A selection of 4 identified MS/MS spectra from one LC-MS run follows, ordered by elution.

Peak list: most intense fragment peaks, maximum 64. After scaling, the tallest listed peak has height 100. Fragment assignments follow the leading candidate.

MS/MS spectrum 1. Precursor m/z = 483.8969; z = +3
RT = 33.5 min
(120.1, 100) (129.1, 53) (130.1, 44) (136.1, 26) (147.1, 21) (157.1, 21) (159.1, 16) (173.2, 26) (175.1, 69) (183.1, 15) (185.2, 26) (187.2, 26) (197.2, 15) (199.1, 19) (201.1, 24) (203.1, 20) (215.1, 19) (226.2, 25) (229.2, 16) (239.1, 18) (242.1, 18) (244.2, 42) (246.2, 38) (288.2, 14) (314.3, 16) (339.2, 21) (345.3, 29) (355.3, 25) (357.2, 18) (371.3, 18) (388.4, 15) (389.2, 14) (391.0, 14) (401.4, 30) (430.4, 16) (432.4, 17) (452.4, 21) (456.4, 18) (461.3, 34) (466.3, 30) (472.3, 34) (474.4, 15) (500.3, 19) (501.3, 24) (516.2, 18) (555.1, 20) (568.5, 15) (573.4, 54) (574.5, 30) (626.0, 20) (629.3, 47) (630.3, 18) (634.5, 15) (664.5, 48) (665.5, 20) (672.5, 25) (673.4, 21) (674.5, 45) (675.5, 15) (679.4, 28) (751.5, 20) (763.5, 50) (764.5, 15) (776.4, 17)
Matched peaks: 175.1 = y1, 288.2 = y2, 401.4 = y3, 573.4 = y5, 674.5 = y6, 239.1 = b2, 500.3 = b4, 629.3 = b5, 776.4 = b6, 120.1 = imm F, 630.3 = b5 iso1, 675.5 = y6 iso1
Candidate: HTTC[Carbamidomethyl]EFTGDILR - near certain
Molecular formula: C61H96N18O21S
Calculated mass: 1448.6718 Da
Protein: Vacuolar proton pump subunit B (A0A913X813)
Order not shown by the fragments: H1-T2, T3-C4, G8-D9

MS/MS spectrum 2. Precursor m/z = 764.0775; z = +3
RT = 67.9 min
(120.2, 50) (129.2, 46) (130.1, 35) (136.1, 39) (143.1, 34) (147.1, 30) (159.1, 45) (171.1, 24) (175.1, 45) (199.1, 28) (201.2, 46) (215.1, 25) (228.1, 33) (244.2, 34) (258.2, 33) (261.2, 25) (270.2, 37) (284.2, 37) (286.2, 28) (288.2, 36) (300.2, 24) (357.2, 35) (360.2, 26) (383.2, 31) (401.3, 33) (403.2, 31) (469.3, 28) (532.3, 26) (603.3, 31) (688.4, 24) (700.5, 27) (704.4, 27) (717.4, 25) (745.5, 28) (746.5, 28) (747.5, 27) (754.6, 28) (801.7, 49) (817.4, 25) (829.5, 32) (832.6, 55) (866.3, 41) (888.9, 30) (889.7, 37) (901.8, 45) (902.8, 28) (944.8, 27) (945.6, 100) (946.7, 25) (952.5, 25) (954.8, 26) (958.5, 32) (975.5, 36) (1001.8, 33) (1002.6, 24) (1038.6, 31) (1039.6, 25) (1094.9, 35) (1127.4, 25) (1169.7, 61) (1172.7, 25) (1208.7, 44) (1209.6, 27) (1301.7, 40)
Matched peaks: 147.1 = y1, 1038.6 = y8, 1208.7 = y10, 754.6 = y13 2+, 832.6 = y15 2+, 888.9 = y16 2+, 945.6 = y17 2+, 159.1 = b2, 288.2 = b3, 401.3 = b4, 129.2 = y1-H2O, 270.2 = b3-H2O, 745.5 = y20 3+ or y13-H2O 2+, 136.1 = imm Y, 1039.6 = y8 iso1, 1209.6 = y10 iso1
Candidate: GTELLLGVDALGLNIYEKEDK - very likely
Molecular formula: C102H168N24O35
Calculated mass: 2289.2104 Da
Protein: FERM domain-containing protein (A0A913X903)
Order not shown by the fragments: G1-T2, G7-V8, D9-L11, G12-L13, N14-D20

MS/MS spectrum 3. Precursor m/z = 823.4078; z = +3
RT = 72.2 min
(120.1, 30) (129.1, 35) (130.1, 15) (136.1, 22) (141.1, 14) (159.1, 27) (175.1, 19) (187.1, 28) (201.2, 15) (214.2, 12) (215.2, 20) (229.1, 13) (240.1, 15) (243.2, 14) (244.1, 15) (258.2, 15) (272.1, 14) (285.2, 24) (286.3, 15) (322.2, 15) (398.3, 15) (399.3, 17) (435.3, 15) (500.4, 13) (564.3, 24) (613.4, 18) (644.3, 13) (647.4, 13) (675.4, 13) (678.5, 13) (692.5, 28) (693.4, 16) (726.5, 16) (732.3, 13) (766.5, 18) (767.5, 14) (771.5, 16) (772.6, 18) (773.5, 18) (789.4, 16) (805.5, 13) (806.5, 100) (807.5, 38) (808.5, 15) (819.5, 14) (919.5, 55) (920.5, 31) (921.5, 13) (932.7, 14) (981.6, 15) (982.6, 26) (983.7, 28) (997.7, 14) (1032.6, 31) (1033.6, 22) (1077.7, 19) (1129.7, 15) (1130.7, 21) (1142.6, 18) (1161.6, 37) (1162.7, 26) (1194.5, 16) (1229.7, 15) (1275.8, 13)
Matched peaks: 175.1 = y1, 322.2 = y2, 435.3 = y3, 564.3 = y4, 692.5 = y5, 806.5 = y6, 919.5 = y7, 1032.6 = y8, 1161.6 = y9, 187.1 = b2, 1194.5 = b10, 789.4 = y6-NH3, 159.1 = a2, 766.5 = y12 2+ or b13-H2O 2+, 120.1 = imm F, 136.1 = imm Y, 693.4 = y5 iso1, 807.5 = y6 iso1, 920.5 = y7 iso1, 1033.6 = y8 iso1, 1162.7 = y9 iso1
Candidate: GEEC[Carbamidomethyl]QGYIKEIELLNQEIFR - near certain
Molecular formula: C108H170N28O36S
Calculated mass: 2467.2053 Da
Protein: Uncharacterized protein (A0A913WWD4)
Order not shown by the fragments: G1-E2, E3-E10

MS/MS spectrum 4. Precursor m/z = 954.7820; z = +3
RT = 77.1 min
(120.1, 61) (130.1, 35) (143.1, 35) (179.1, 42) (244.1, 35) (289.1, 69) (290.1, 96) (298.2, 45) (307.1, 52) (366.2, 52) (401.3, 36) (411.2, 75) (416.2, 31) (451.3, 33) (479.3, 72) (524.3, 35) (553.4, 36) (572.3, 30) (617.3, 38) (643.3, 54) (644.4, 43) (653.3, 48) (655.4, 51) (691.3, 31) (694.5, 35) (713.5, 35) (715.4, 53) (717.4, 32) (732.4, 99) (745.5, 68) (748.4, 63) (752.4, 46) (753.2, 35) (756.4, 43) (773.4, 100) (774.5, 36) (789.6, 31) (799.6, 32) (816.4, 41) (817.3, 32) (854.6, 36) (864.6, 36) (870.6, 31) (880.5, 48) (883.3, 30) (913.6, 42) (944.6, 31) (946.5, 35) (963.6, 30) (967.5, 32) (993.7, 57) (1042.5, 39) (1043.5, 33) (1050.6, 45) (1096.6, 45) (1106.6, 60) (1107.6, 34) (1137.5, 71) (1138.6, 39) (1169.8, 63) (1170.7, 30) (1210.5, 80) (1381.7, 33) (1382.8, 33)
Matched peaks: 715.4 = y6, 816.4 = y7, 963.6 = y8, 1050.6 = y9, 1381.7 = y12, 854.6 = y16 2+, 694.5 = b7, 655.4 = b13 2+, 120.1 = imm F, 1382.8 = y12 iso1
Candidate: SGDYDGVFLSNGPGDPSFSFTAIENIR - very likely
Molecular formula: C127H184N32O44
Calculated mass: 2861.3144 Da
Protein: Aspartate carbamoyltransferase (A0A913WYG0)
Order not shown by the fragments: S1-V7, F8-N11, G12-P13, G14-D15, P16-F18, A22-R27

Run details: This sample is of Exaiptasia diaphana origin. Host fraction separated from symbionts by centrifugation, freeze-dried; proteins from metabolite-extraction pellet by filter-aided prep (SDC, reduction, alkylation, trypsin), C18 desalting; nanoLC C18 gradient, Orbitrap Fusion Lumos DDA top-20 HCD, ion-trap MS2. Cleaved with trypsin. Acquired on Orbitrap Fusion Lumos with HCD. Low-resolution MS/MS; allow 0.5 m/z on fragment masses.